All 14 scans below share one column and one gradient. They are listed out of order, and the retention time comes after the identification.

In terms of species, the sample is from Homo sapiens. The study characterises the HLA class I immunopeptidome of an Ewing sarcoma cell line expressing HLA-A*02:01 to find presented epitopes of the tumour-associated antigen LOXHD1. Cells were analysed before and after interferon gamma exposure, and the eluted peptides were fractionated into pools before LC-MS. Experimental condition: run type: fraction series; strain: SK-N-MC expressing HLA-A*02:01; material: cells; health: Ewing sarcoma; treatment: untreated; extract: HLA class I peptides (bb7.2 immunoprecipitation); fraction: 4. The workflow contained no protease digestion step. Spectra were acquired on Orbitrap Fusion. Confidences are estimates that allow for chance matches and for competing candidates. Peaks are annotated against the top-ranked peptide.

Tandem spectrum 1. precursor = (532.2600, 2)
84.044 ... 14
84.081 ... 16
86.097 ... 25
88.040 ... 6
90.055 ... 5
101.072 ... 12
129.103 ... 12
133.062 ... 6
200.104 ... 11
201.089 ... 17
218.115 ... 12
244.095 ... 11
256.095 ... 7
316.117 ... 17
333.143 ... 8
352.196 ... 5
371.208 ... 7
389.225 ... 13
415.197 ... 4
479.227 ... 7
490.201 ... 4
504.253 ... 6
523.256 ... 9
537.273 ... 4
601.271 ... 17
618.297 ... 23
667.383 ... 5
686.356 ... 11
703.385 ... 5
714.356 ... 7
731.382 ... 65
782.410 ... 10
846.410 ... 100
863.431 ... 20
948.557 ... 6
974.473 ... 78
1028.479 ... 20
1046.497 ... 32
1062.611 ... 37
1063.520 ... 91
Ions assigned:
immonium Q-NH3	84.044
immonium K-NH3	84.081
immonium L/I	86.097
immonium D	88.040
y1	90.055
immonium Q	101.072
y2-H2O	200.104
y2-NH3	201.089
y2	218.115
int DQ	244.095
y3-NH3	316.117
y3	333.143
b3	389.225
b7-NH3++	415.197
b8-NH3++	479.227
int LM(ox)DN	490.201
b4	504.253
prec-H2O++	523.256
b5-NH3	601.271
b5	618.297
b6-CH4SO	667.383
a6	703.385
b6-NH3	714.356
b6	731.382
b7-CH4SO	782.410
b7	846.410
b8	974.473
prec	1063.520
Putative IDs: {"KLM(ox)DNIDQA": "near certain, 99%"}
RT: 31.1 min

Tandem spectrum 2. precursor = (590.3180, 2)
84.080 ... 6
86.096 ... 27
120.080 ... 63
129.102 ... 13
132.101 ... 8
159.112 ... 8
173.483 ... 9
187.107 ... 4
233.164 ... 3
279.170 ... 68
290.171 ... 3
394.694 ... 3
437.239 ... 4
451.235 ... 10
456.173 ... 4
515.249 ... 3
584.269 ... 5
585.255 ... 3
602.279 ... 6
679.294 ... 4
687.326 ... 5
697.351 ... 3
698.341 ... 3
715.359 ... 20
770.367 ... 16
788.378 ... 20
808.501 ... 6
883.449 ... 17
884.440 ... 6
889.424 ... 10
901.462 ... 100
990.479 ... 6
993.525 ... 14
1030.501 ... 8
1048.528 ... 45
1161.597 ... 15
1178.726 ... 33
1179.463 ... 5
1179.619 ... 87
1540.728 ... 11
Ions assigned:
immonium K-NH3	84.080
immonium L/I	86.096
immonium F	120.080
y1	132.101
a2	159.112
b2	187.107
y2	279.170
b7++	394.694
b8++	451.235
b6	687.326
b7-H2O	770.367
b7	788.378
b8-H2O	883.449
b8-NH3	884.440
b8	901.462
y8	993.525
b9	1048.528
prec	1179.619
Putative IDs: {"SVKEENTIFL": "near certain, 99%"}
RT: 63.7 min

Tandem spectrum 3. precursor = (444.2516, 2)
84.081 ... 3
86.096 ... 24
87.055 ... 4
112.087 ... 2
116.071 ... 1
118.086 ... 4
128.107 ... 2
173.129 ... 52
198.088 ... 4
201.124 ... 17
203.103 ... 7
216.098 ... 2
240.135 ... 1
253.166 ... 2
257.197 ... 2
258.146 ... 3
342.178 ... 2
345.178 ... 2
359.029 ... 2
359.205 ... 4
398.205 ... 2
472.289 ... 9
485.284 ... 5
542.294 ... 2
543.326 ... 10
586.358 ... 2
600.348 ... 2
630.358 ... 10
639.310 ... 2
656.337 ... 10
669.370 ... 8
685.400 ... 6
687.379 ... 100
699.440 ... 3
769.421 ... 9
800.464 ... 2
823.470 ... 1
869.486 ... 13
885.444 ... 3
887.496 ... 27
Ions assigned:
immonium L/I	86.096
immonium R-NH3	112.087
a2	173.129
int GSA-H2O	198.088
b2	201.124
y2	203.103
int GSA	216.098
b3-H2O	240.135
b3	258.146
y3-NH3	342.178
b4	345.178
y3	359.205
b5-H2O	398.205
y4	472.289
y5	543.326
y6	630.358
y7-H2O	669.370
b7	685.400
y7	687.379
y8	800.464
prec	887.496
Putative IDs: {"SLGSALRPS": "near certain, 99%"}
RT: 37.8 min

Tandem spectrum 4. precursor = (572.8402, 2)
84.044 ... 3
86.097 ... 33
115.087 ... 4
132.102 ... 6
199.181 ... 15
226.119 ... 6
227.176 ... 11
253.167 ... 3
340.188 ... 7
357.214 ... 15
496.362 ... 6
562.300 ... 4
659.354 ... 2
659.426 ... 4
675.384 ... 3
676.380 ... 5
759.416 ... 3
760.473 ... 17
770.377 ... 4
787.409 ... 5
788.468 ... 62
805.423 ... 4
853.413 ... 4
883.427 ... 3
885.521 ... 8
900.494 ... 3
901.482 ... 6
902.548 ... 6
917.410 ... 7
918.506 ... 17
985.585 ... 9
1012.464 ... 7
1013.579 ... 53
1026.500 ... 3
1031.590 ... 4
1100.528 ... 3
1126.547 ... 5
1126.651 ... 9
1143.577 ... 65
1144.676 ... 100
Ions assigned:
immonium E-H2O	84.044
immonium L/I	86.097
y1	132.102
a2	199.181
int PQ	226.119
b2	227.176
y3-NH3	340.188
y3	357.214
b4	496.362
int IRYE	562.300
b5	659.426
a6	760.473
y6-H2O	787.409
b6	788.468
y6	805.423
b7	885.521
y7-H2O	900.494
y7-NH3	901.482
y7	918.506
a8	985.585
b8	1013.579
y8	1031.590
prec	1144.676
Putative IDs: {"ILIRYEPQL": "near certain, 99%"}
RT: 70.3 min

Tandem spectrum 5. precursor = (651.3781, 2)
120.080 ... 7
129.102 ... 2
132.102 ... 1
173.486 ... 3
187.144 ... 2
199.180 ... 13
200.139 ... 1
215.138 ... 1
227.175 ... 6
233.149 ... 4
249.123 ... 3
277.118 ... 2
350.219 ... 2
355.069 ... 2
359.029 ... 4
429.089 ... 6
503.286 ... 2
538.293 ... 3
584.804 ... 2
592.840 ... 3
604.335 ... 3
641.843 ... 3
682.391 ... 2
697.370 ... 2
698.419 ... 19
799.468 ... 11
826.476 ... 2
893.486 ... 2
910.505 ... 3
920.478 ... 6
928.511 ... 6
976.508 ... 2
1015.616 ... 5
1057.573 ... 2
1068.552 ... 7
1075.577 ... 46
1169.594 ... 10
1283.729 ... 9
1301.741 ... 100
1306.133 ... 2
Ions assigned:
immonium F	120.080
a2	199.180
b2	227.175
b4	503.286
y9++	538.293
b10++	592.840
b5	604.335
y6	698.419
y7	799.468
y8-H2O	910.505
y8	928.511
y9-H2O	1057.573
y9	1075.577
prec	1301.741
Putative IDs: {"IIFETPLRVDV": "near certain, 99%"}
RT: 88.1 min

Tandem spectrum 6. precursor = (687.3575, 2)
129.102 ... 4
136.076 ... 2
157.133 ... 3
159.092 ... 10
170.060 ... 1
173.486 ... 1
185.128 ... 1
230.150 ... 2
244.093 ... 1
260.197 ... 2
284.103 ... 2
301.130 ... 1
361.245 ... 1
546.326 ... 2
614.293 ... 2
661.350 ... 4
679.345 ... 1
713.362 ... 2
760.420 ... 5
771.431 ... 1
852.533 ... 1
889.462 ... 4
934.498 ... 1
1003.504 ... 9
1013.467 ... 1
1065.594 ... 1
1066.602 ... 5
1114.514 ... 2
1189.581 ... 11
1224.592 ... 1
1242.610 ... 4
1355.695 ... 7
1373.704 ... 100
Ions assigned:
a2	157.133
immonium W	159.092
b2	185.128
y2	260.197
y3	361.245
y5	546.326
b5	614.293
y6	661.350
b6	713.362
y7	760.420
y8	889.462
y9	1003.504
b9	1013.467
b10	1114.514
y10	1189.581
b11-H2O	1224.592
b11	1242.610
prec	1373.704
Putative IDs: {"ALWNEVDGQTKL": "near certain, 99%"}
RT: 70.7 min

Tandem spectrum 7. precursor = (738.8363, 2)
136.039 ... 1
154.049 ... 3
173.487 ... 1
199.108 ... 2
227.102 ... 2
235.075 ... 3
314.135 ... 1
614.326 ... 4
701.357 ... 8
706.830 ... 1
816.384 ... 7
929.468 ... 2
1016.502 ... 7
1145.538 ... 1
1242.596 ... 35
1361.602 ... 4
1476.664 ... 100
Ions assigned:
b2	235.075
int PES	314.135
y6	614.326
y7	701.357
y8	816.384
y9	929.468
y10	1016.502
y11	1145.538
y12	1242.596
b13	1361.602
prec	1476.664
Putative IDs: {"SM(ox)PESLDSPTSGRP": "near certain, 99%"}
RT: 34.2 min

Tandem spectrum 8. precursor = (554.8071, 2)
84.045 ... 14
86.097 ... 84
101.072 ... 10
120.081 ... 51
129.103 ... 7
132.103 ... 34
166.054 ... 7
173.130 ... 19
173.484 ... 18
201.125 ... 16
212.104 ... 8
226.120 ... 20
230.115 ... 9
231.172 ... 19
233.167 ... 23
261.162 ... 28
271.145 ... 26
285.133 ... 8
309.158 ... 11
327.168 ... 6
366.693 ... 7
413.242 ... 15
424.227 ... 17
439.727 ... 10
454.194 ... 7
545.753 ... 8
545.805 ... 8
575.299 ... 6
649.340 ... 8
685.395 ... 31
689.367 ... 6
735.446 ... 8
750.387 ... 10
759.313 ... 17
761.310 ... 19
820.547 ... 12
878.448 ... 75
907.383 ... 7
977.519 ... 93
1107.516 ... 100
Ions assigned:
immonium Q-NH3	84.045
immonium L/I	86.097
immonium Q	101.072
immonium F	120.081
y1	132.103
int QT-H2O	212.104
int PQ	226.120
int QT	230.115
y2	231.172
a2	233.167
b2	261.162
int PQT-H2O	309.158
int PQT	327.168
b3	424.227
prec-H2O++	545.805
b5	649.340
y6	685.395
b6	750.387
b7	878.448
b8	977.519
Putative IDs: {"FLYPQTQVL": "near certain, 99%"}
RT: 86.3 min

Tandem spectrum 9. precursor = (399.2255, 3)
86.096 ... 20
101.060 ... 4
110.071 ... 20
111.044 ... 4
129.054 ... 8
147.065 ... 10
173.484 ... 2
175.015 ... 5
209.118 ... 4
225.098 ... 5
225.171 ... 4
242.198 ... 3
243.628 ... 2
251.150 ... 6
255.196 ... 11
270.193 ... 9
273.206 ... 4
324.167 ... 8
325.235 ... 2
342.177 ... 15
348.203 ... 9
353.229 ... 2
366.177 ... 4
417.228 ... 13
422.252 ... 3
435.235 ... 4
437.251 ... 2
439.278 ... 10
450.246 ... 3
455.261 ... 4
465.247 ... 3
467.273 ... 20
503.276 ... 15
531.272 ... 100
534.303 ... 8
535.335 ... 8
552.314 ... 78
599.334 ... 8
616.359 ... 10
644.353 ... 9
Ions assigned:
immonium L/I	86.096
immonium H	110.071
b3++	209.118
int HS	225.098
a2	242.198
int LH	251.150
b2	270.193
y3-H2O	324.167
y3	342.177
int PLH	348.203
b3-CH4SO	353.229
b3	417.228
int PLHS	435.235
y4-H2O	437.251
y4	455.261
b4-CH4SO	467.273
a4	503.276
b4	531.272
y5-H2O	534.303
y5	552.314
a5	616.359
b5	644.353
Putative IDs: {"RLM(ox)NLPLHSV": "near certain, 99%"}
RT: 48.5 min

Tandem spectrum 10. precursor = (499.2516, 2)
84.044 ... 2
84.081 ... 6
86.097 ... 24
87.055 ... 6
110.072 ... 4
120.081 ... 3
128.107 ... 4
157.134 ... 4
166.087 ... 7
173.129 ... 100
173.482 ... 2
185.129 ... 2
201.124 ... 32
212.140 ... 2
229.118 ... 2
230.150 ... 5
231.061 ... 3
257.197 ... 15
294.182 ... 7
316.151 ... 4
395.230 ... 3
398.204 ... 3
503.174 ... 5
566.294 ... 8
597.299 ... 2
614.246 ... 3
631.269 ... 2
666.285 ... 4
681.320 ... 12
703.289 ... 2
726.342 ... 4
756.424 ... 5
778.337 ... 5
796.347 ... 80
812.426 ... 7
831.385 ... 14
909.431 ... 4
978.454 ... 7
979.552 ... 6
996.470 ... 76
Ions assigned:
immonium E-H2O	84.044
immonium L/I	86.097
immonium H	110.072
a2	173.129
b2	201.124
y3	398.204
y5	597.299
y6	726.342
Putative IDs: {"SIAEQAHEL": "near certain, 99%"}
Likely also present: SLDDGNTKF/2 at m/z 498.74, with y1 166.087, y2 294.182, b3 316.151, y3 395.230, y5 566.294, y6 681.320, b7 703.289, y7 796.347, b8 831.385, y8 909.431
RT: 39.4 min

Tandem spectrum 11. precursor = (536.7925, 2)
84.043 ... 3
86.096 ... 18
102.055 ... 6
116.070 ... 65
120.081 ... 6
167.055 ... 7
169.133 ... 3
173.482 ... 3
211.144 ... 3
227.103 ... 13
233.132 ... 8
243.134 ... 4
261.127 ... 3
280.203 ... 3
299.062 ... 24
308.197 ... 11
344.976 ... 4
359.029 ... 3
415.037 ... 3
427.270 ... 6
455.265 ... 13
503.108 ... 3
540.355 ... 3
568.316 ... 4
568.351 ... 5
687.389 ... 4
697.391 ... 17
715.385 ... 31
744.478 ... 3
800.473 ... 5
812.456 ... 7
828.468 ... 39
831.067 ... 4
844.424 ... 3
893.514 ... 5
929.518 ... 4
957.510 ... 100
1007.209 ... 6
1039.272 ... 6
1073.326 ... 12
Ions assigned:
immonium E-H2O	84.043
immonium L/I	86.096
immonium E	102.055
y1	116.070
immonium F	120.081
int LP	211.144
y2-H2O	227.103
a2	233.132
int LE	243.134
b2	261.127
int LPP	308.197
int PPLF	455.265
b5	568.316
int PPLFL	568.351
a6	687.389
y6-H2O	697.391
b6	715.385
a7	800.473
y7	812.456
b7	828.468
b8-CH4SO	893.514
a8	929.518
b8	957.510
Putative IDs: {"M(ox)LPPLFLEP": "near certain, 99%"}
RT: 105.7 min

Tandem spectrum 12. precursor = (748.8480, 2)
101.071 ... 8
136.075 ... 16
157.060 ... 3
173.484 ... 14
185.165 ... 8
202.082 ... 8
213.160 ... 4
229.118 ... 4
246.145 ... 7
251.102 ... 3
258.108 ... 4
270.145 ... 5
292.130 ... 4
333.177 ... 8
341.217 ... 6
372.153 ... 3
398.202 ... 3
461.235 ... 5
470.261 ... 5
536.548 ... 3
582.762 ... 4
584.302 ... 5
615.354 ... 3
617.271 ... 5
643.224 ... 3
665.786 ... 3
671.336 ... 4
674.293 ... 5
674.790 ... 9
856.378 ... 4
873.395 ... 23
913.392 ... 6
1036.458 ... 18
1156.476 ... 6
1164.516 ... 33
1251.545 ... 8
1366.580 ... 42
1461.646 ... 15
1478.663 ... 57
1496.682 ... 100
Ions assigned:
immonium Q	101.071
immonium Y	136.075
a2	185.165
b2	213.160
y2-NH3	229.118
y2	246.145
y3	333.177
b3	341.217
int QEN	372.153
y4	461.235
b4	470.261
b5	584.302
b6	671.336
b8	873.395
y8	913.392
b9	1036.458
y10	1156.476
b10	1164.516
b11	1251.545
prec	1496.682
Putative IDs: {"VLQENSSDYQSNL": "near certain, 99%"}
RT: 54.2 min

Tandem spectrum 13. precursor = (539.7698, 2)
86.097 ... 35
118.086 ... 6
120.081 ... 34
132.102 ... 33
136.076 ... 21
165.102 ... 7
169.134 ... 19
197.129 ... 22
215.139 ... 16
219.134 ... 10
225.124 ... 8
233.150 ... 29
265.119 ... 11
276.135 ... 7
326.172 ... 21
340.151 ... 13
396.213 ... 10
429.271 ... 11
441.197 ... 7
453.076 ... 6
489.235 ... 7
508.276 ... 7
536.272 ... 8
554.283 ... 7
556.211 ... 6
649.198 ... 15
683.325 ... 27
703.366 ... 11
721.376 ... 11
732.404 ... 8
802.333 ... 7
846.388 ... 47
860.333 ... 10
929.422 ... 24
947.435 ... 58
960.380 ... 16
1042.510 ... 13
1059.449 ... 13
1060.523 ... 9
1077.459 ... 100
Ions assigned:
immonium L/I	86.097
y1	132.102
immonium Y	136.076
int PV-CO	169.134
int PV	197.129
a2	215.139
b2-H2O	225.124
y2	233.150
int YT	265.119
int LDP	326.172
b3-H2O	340.151
y3	396.213
int DPVE	441.197
int PVEY	489.235
b5-H2O	536.272
b5	554.283
b6	683.325
y6-H2O	703.366
y6	721.376
b7	846.388
b8-H2O	929.422
b8	947.435
Putative IDs: {"ELDPVEYTL": "near certain, 99%"}
RT: 87.0 min

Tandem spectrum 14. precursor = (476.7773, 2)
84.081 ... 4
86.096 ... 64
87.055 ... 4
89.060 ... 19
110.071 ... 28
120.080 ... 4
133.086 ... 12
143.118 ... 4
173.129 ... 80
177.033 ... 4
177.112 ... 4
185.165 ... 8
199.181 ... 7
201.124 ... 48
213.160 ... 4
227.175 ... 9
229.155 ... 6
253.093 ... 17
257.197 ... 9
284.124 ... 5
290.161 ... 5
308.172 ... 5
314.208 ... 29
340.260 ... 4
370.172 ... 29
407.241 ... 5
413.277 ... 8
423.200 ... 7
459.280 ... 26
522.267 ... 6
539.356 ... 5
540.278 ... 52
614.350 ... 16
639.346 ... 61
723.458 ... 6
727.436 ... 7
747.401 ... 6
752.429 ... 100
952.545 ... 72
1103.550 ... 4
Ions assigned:
immonium L/I	86.096
immonium H	110.071
a2	173.129
int LV-CO	185.165
int LL-CO	199.181
b2	201.124
int LV	213.160
int LL	227.175
int HD	253.093
int GIH	308.172
b3	314.208
y3	370.172
int VGIH	407.241
b4	413.277
int GIHD	423.200
y5-H2O	522.267
y5	540.278
y6	639.346
y7	752.429
prec	952.545
Putative IDs: {"SLLVGIHDV": "near certain, 99%"}
RT: 68.3 min